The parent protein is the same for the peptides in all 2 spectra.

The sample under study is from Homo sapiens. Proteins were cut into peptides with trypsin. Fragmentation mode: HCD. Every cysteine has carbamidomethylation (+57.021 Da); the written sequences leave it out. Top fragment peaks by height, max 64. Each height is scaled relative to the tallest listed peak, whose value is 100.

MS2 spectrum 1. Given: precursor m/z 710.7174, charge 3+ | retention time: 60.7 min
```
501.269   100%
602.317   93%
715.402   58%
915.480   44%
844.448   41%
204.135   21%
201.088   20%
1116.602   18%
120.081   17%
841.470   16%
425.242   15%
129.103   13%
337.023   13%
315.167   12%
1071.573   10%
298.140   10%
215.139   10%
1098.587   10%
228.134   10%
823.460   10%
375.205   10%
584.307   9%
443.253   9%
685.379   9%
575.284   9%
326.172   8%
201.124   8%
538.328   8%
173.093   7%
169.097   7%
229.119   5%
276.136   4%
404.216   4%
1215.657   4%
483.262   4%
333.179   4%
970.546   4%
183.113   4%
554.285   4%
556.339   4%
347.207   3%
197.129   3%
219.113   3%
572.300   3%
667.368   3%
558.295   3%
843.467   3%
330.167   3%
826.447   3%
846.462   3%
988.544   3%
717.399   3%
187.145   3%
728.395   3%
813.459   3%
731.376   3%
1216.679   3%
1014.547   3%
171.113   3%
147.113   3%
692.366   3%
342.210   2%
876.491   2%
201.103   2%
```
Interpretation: LN[Deamidated]LTLEGVFAGVAEITPAEGK
Match probability: 0.99
Assigned peaks:
147.113  y(1)
204.135  y(2)
333.179  y(3)
404.216  y(4)
501.269  y(5)
602.317  y(6)
715.402  y(7)
844.448  y(8)
915.480  y(9)
1014.547  y(10)
1071.573  y(11)
229.119  b(2)
443.253  b(4)
556.339  b(5)
685.379  b(6)
841.470  b(8)
988.544  b(9)
1116.602  b(11)
1215.657  b(12)
129.103  y(1)-H2O
315.167  y(3)-H2O
483.262  y(5)-H2O
584.307  y(6)-H2O
425.242  b(4)-H2O
538.328  b(5)-H2O
667.368  b(6)-H2O
823.460  b(8)-H2O
1098.587  b(11)-H2O
201.124  a(2)
169.097  internal PA
171.113  internal VA
173.093  internal AE-CO
187.145  internal LT-CO
197.129  internal LT-H2O
201.088  internal AE
215.139  internal LT
219.113  internal FA
228.134  internal AGV
276.136  internal FAG
298.140  internal PAE
330.167  internal N[Deamidated]LT
375.205  internal GVFA
120.081  imm F

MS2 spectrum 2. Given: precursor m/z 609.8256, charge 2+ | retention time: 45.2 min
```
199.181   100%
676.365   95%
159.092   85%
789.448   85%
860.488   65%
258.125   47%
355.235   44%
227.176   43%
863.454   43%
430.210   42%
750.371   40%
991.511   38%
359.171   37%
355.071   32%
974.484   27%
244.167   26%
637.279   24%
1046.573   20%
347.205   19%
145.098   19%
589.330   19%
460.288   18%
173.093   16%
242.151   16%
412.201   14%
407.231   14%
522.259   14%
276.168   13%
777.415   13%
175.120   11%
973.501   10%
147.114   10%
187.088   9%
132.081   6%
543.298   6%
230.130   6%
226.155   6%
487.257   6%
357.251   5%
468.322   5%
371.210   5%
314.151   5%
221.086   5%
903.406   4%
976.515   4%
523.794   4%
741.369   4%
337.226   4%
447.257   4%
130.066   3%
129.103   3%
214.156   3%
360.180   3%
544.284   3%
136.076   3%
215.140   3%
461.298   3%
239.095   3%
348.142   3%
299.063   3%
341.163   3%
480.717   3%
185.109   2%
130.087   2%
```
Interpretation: TAWAISQ[Deamidated]LATR
Match probability: 0.90
Assigned peaks:
175.120  y(1)
276.168  y(2)
347.205  y(3)
460.288  y(4)
589.330  y(5)
676.365  y(6)
789.448  y(7)
860.488  y(8)
1046.573  y(9)
523.794  y(9)++
173.093  b(2)
359.171  b(3)
430.210  b(4)
543.298  b(5)
341.163  b(3)-H2O
412.201  b(4)-H2O
741.369  b(7)-H2O
145.098  a(2)
230.130  internal AW-CO
258.125  internal AW
371.210  internal WAI
159.092  imm W

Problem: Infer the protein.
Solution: E3 ubiquitin-protein ligase RNF43 (RNF43, Q68DV7).

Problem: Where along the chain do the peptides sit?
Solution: LNLTLEGVFAGVAEITPAEGK (61-81), TAWAISQLATR (236-246).

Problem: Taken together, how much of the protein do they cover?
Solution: Residues covered: 32; residues in the protein: 783; coverage: 4%.